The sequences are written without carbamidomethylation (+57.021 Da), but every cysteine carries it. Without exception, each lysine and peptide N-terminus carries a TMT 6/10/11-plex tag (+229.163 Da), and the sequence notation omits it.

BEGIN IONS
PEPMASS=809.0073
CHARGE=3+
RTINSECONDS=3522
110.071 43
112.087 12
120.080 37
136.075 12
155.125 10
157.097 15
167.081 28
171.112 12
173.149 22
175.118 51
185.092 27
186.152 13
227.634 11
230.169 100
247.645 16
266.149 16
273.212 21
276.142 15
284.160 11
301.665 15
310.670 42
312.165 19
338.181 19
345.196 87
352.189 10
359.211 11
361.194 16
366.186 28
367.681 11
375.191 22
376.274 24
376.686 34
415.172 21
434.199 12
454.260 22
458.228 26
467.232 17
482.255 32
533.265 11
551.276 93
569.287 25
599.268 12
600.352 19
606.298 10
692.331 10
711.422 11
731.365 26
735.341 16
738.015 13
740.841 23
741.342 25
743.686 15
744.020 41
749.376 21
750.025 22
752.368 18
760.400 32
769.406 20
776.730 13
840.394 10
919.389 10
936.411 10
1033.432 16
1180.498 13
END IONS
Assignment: DHSPT[Phospho]PSVFNS[Phospho]DEERYR
Est. probability: 0.85
Not ruled out: DHS[Phospho]PTPSVFNS[Phospho]DEERYR 0.10
Chemical formula: C94[13C]4H148N27[15N]O40P2
Monoisotopic mass: 2423.9987 Da
Precursor error: +0.5 ppm
Intensity explained: 63%
Bond coverage: 9 of 16
Protein: Pre-mRNA 3'-end-processing factor FIP1 (FIP1L1, Q6UN15)
Residues: 490-506
Neutral mass: 2424.000 Da
Residues the ladder does not order: P4-S11
Identified fragments for the leading candidate: H immonium 110.071, R-NH3 immonium 112.087, F immonium 120.080, Y immonium 136.075, internal SP-CO 157.097, internal SP-H2O 167.081, y1 175.118, internal SP 185.092, intact tag 230.169, y3²⁺ 247.645, internal PSV-H2O 266.149, b3-H2O²⁺ 276.142, internal PSV 284.160, y4²⁺ 312.165, y2 338.181, b1 345.196, y5-H2O²⁺ 367.681, b5-H3PO4²⁺ 375.191, y5²⁺ 376.686, b5-H2O²⁺ 415.172, y6²⁺ 434.199, a2 454.260, b7-H3PO4²⁺ 467.232, b2 482.255, b3-H2O 551.276, b3 569.287, y9-H3PO4²⁺ 599.268, y4-NH3 606.298, y5-NH3 735.341, y12-H3PO4²⁺ 740.841, y12-H3PO4²⁺ iso1 741.342, b5-H3PO4 749.376, y5 752.368, y7-H3PO4 936.411

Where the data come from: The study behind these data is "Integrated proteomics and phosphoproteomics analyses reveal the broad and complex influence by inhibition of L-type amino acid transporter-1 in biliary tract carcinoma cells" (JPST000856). The sample comes from Homo sapiens. Recorded for this sample: strain: HuCCT1; material: biliary tract cancer cells; extract: IMAC phosphopeptide enrichment. enzyme=trypsin. Acquisition instrument: Q Exactive.